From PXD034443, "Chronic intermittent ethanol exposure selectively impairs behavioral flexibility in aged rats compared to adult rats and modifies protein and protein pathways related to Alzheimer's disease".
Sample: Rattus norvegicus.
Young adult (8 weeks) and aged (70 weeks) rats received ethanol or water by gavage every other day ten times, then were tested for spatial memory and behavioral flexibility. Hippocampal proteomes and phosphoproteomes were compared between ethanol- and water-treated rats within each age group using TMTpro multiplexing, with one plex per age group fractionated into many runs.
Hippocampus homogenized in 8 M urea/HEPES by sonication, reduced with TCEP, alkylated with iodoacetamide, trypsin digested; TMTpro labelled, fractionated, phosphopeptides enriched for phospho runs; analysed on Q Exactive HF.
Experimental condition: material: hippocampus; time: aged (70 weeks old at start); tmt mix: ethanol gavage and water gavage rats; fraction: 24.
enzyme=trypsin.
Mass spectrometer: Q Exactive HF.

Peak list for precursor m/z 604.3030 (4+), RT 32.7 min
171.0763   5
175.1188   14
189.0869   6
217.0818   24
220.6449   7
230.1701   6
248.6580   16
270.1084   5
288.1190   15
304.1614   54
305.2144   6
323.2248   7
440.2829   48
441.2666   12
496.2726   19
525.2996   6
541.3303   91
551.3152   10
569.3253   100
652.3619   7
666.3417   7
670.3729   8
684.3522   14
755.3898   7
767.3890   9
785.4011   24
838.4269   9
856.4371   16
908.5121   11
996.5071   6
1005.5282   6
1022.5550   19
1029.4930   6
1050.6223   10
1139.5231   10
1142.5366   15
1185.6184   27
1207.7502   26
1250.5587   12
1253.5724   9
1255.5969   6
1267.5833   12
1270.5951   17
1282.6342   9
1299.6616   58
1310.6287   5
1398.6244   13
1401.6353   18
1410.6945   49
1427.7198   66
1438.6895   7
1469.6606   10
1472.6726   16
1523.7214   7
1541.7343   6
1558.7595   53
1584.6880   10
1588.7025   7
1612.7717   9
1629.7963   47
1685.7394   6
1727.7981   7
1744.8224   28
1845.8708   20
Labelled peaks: y1 +R 175.12, y2 +E 304.16, y5 +GK[TMTpro]D 908.51, y6 +N 1022.56, y7 +Y 1185.62, y8 +N 1299.66, y9 +Q 1427.72, y10 +M 1558.76, y11 +A 1629.80, y12 +D 1744.82, y13 +T 1845.87, b2 +[TMTpro]-TY 569.33, b3 +T 670.37, b4 +D 785.40, b5 +A 856.44, y6-NH3 1005.53, y8-NH3 1282.63, y9-NH3 1410.69, y10-NH3 1541.73, y11-NH3 1612.77, y12-NH3 1727.80, b2-H2O 551.32, b3-H2O 652.36, b4-H2O 767.39, b5-H2O 838.43, a2 541.33, internal-TD-CO 189.09, internal-TD 217.08, internal-TDA-H2O 270.11, internal-TDA 288.12, intact tag 305.21
Suggested sequence: [TMTpro]-TYTDAMQNYNGK[TMTpro]DER, probability 0.99
Explained intensity: 68%; Bonds covered: 11 of 14; Source protein: Tetraspanin (Tspan7, A0A9K3Y7X8); Residues: 123-137; Species: Rattus norvegicus; Neutral mass: 2413.183 Da; Order not fixed by the main ion series: T1-Y2, G11-D13